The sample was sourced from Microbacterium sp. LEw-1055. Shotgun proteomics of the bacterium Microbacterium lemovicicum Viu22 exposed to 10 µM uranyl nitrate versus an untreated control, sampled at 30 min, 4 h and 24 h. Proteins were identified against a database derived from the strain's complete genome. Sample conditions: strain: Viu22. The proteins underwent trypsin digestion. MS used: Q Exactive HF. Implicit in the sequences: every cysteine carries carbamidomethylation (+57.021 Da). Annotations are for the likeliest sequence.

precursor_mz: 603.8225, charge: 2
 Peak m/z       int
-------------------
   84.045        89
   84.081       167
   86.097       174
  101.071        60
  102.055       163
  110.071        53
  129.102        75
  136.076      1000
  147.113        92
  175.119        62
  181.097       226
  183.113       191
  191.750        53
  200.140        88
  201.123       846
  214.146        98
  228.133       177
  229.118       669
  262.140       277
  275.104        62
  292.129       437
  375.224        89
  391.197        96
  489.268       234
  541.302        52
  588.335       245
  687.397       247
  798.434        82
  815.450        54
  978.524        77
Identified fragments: y1 (147.11), y2 (262.14), y3 (375.22), y4 (489.27), y5 (588.34), y6 (687.40), y8 (978.52), b2 (229.12), y1-H2O (129.10), y7-NH3 (798.43), a2 (201.12), int. QV-CO (200.14), int. QV (228.13), int. YQ (292.13), int. YQV (391.20), imm E-H2O (84.05), imm K-NH3 (84.08), imm L/I (86.10), imm Q (101.07), imm E (102.06), imm Y (136.08)
Best match: VEYQVVNLDK (confident)
PTMs: none
Theoretical neutral mass: 1205.6292 Da
Error: +1.0 ppm
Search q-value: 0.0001
Protein: Large ribosomal subunit protein uL15 (rplO, A0A2T7WQU0)
Residues: 105-114